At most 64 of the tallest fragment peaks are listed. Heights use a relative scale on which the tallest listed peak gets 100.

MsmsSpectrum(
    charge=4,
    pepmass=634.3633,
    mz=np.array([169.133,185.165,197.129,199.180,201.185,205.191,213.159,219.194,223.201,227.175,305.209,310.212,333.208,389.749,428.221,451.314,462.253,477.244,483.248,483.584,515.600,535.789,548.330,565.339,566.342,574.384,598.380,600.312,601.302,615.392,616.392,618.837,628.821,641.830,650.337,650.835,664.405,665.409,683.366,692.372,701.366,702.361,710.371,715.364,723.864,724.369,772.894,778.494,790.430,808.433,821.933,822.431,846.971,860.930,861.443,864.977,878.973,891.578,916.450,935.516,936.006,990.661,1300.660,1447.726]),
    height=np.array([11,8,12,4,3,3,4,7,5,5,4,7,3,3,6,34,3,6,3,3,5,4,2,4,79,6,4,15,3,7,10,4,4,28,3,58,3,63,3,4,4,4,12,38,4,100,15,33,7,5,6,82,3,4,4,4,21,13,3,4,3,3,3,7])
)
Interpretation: [iTRAQ8plex]-RM[Oxidation]PAFFETFPVILVDK[iTRAQ8plex] [confident, 99%]
Error: +0.5 ppm
Matched intensity: 81%
Cleavages seen: 11 of 15
Protein: Photosystem II CP47 reaction center protein (psbB, A0A6B9XNA4)
Protein positions: 358-373
Organism: Phaeodactylum tricornutum
Neutral mass: 2533.424 Da
Stretches of unproven order: R1-F5
Peak labels: 724.369 b9^2 | 822.431 b11^2 | 566.342 y2 | 665.409 y3 | 650.835 b8^2 | 715.364 b9-H2O^2 | 451.314 y1 | 778.494 y4 | 641.830 b8-H2O^2 | 878.973 b12^2 | 772.894 b10^2 | 600.312 b7^2 | 891.578 y5 | 197.129 internal-PV | 169.133 internal-PV-CO | 185.165 internal-VI-CO | 310.212 internal-PVI | 1447.726 b9 | 227.175 internal-IL | 213.159 internal-VI | 199.180 internal-IL-CO | 305.209 tag ion | 935.516 b13^2 | 535.789 b6^2 | 333.208 y3^2 | 1300.660 b8 | 389.749 y4^2 | 462.253 b5^2 | 548.330 y2-H2O

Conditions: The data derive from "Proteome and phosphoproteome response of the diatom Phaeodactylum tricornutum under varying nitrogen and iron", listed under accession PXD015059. Biological source: Phaeodactylum tricornutum. Conditions of this sample: material: cells. Digestion enzyme: trypsin. The measurements were made on LTQ Orbitrap Velos.